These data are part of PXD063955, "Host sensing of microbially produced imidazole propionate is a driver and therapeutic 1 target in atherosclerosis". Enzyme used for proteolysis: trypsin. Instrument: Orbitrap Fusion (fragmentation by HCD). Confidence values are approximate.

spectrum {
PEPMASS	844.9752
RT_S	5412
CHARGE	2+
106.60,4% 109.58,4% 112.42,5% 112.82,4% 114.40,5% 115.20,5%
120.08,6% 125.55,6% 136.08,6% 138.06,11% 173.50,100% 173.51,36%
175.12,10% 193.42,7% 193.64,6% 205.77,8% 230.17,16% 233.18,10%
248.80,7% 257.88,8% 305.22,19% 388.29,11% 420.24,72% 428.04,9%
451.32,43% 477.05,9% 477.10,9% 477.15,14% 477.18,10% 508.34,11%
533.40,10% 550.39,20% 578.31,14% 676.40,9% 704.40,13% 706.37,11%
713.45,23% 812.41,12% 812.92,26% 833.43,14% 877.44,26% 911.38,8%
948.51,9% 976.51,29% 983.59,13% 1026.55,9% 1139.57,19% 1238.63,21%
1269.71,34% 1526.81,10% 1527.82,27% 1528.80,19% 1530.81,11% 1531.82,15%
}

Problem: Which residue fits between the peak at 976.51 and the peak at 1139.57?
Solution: A residue mass of 163.06, that of tyrosine (Y), matches the observed gap of 163.06.

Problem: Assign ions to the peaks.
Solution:
m/z 136.08: Y immonium
m/z 305.22: intact tag
m/z 420.24: b1
m/z 451.32: y1
m/z 550.39: y2
m/z 578.31: b3
m/z 706.37: b4
m/z 713.45: y3
m/z 877.44: b6
m/z 948.51: a7
m/z 976.51: b7
m/z 983.59: y6
m/z 1139.57: b8
m/z 1238.63: b9
m/z 1269.71: y9

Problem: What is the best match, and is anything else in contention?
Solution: (tmtpro)-N(deam)SAQGNVYVK(tmtpro)
Est. probability: 0.99

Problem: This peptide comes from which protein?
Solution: RNA-binding protein 39 (Rbm39, Q8VH51), residues 468 to 477.

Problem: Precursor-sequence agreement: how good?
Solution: -1.9 ppm, based on a calculated m/z of 844.9768.

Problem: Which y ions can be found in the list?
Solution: y1, y2, y3, y6 and y9.

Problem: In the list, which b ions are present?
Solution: b1, b3, b4, b6, b7, b8 and b9.